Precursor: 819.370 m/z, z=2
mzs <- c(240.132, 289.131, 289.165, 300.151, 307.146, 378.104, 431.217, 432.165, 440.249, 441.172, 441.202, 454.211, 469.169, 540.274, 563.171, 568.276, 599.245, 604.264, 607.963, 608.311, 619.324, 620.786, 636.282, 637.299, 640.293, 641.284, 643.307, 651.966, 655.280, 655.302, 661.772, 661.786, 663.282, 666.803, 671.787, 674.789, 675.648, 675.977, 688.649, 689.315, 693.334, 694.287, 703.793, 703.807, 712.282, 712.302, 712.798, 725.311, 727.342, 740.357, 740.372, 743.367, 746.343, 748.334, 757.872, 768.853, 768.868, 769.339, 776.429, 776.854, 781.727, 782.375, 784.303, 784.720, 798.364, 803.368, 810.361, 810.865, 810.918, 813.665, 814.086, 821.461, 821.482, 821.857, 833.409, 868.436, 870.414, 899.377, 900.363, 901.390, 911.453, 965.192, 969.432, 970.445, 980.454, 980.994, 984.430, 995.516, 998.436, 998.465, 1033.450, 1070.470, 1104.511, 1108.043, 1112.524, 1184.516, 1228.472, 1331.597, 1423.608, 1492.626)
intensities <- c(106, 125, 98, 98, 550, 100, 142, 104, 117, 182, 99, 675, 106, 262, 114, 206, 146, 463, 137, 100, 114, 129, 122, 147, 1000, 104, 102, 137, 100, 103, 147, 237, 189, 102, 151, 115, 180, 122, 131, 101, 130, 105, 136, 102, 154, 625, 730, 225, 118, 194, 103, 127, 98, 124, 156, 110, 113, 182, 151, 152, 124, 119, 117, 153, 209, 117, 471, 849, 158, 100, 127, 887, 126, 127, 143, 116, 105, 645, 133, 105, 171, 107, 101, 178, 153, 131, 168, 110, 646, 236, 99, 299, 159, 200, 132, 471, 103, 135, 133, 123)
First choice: TLTDHSDEVWFC[Carbamidomethyl]K [99%]
Mods: carbamidomethylation on C12; Theoretical neutral mass: 1636.7192 Da; Share of listed intensity explained: 46%; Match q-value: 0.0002; Observed mass: 1636.725 Da; Residues the ladder does not order: D7-E8, C12-K13
Fragment assignments:
ion	m/z
y2 +C[Carbamidomethyl]K	307.15
y3 +F	454.21
y4 +W	640.29
y8	1070.47
y9++ +H	604.26
y10++ +D	661.77
y11 +T	1423.61
y11++	712.30
y12++ +L	768.85
b4	431.22
b5 +H	568.28
b6 +S	655.30
b8 +DE	899.38
b9 +V	998.44
b10 +W	1184.52
b11 +F	1331.60
y2-H2O	289.13
y11-NH3++	703.79
b6-H2O	637.30
a9	970.45
p-H2O++	810.36
p-NH3++	810.87
internal TDHS	441.17
internal HSDE	469.17
y11++ 13C	712.80

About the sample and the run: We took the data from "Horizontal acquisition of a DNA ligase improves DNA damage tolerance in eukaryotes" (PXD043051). The sample comes from Adineta vaga. Conditions of this sample: material: whole animal soluble protein extract. Digest: trypsin. The instrument was timsTOF Pro.